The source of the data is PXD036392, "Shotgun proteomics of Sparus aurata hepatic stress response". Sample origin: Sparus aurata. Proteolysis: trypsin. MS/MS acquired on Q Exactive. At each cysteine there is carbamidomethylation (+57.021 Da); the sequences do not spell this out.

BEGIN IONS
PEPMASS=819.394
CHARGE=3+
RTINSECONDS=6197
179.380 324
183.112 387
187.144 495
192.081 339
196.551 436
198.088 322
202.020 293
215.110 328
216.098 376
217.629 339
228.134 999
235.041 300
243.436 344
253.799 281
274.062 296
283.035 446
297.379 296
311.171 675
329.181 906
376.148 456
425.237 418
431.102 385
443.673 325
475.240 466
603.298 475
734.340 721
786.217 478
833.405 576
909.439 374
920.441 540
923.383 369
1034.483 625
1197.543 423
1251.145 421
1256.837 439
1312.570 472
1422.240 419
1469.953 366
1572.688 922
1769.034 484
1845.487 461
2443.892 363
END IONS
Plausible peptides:
1. INTLNLNTPYDYNSVMQYHR | 50%
2. LNTLNLNTPYDYNSVMQYHR | 50%
The sequence fits with Ile and with Leu.
Neutral mass: 2455.160 Da
Marked peaks (best match): b2+ 228.134; y12+ 1572.688; b3+ 329.181; y5+ 734.340; b3-H2O+ 311.171; y8+ 1034.483; y6+ 833.405; y7+ 920.441; y4+ 603.298; y10+ 1312.570; y3+ 475.240; int(PYD) 376.148; y9+ 1197.543; b4-NH3+ 425.237; int(NT) 216.098; int(NT-H2O) 198.088